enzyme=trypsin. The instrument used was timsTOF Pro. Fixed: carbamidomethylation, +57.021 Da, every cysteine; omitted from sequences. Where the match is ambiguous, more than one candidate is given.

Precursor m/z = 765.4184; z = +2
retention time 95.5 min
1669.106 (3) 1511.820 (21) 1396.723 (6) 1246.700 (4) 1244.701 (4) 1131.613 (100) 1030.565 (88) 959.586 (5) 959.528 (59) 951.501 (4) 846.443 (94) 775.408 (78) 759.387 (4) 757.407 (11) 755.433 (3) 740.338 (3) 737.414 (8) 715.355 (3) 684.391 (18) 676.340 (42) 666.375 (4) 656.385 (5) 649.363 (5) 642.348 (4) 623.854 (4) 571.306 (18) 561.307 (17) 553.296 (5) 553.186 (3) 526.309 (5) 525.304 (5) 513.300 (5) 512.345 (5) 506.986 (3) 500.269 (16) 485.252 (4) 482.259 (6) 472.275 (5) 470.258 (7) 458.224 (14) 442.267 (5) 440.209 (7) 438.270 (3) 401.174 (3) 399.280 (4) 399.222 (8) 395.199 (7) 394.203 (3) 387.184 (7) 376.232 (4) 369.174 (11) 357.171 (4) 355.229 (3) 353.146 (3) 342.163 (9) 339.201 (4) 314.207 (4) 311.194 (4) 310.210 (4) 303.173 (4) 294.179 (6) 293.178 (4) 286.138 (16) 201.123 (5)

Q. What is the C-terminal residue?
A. Arginine (R).

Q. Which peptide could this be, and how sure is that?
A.
  GDLLTALAVDWVTR (confidence 99%)

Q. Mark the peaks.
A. int VT = 201.123, b(3) = 286.138, b(4) = 399.222, a(5) = 472.275, b(5)-H2O = 482.259, b(5) = 500.269, b(6)-H2O = 553.296, y(4) = 561.307, b(6) = 571.306, b(7)-H2O = 666.375, y(5) = 676.340, b(7) = 684.391, b(8)-H2O = 737.414, b(8) = 755.433, y(6) = 775.408, y(7) = 846.443, y(8) = 959.528, y(9) = 1030.565, y(10) = 1131.613, y(11) = 1244.701